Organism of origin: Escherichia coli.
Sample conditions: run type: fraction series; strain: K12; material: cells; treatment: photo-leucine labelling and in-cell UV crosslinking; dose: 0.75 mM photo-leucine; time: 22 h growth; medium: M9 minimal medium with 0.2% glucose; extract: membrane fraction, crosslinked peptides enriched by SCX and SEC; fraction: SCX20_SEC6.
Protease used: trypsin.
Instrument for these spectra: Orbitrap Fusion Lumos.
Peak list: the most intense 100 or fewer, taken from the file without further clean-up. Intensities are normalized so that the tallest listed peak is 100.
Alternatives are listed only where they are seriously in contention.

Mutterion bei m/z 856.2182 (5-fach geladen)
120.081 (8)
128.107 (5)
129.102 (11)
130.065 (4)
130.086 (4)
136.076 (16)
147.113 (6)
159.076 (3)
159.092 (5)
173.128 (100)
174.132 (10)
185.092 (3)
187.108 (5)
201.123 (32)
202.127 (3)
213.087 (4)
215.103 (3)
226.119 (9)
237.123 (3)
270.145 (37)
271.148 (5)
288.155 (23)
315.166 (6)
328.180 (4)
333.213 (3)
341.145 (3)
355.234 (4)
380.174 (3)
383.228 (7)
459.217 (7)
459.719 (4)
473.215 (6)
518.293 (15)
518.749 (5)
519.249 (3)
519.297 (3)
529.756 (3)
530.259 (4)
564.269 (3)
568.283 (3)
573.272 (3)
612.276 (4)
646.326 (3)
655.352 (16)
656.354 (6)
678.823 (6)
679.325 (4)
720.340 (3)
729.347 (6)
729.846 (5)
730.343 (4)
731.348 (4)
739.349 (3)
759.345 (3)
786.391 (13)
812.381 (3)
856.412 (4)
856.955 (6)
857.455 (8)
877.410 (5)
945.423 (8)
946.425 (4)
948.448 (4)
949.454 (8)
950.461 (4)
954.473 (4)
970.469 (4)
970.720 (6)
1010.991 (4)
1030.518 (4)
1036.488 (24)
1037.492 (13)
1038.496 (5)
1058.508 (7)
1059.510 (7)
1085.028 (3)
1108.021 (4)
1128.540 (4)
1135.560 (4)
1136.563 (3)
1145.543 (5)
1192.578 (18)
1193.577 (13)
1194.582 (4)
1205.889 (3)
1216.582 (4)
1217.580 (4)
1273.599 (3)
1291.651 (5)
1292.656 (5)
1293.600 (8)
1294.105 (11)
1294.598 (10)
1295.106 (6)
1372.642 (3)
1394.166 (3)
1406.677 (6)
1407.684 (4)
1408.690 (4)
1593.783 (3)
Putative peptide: SISIPDQDRFWLSAGTTYAFNKDASVDVGVSYMHGQSVK - high, 90%
Precursor mass error: +0.3 ppm | Matched intensity: 68% | Cleavages seen: 14 of 38 | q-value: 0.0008 | Source protein: Long-chain fatty acid transport protein (fadL, Q8XCN6) | Residues: 383-421 | Protein's organism: Escherichia coli | Stretches of unproven order: S1-I2, I4-F20, N21-V26, G35-Q36, S37-V38
Labelled peaks: y1 = 147.113, y3 = 333.213, y5 = 518.293, y6 = 655.352, y6++ = 328.180, y7 = 786.391, y8 = 949.454, y9 = 1036.488, y9++ = 518.749, y10 = 1135.560, y10++ = 568.283, y11 = 1192.578, y12 = 1291.651, y12++ = 646.326, y13 = 1406.677, y19++ = 1010.991, b2 = 201.123, b3 = 288.155, y1-H2O = 129.102, y1-NH3 = 130.086, b3-H2O = 270.145, b4-H2O = 383.228, a2 = 173.128, int(SA) = 159.076, int(PD-CO) = 185.092, int(SV) = 187.108, int(PD) = 213.087, int(VD) = 215.103, int(KDA) = 315.166, int(PDQ) = 341.145, int(PDQDR) = 612.276, int(PDQDRF) = 759.345, Imm-F = 120.081, Imm-Y = 136.076, Imm-W = 159.092, a2 M+1 = 174.132, b2 M+1 = 202.127, b3-H2O M+1 = 271.148, y9++ M+1 = 519.249, y5 M+1 = 519.297, y6 M+1 = 656.354, y8 M+1 = 950.461, y9 M+1 = 1037.492, y9 M+2 = 1038.496, y10 M+1 = 1136.563, y11 M+1 = 1193.577, y11 M+2 = 1194.582, y12 M+1 = 1292.656, y13 M+1 = 1407.684, y13 M+2 = 1408.690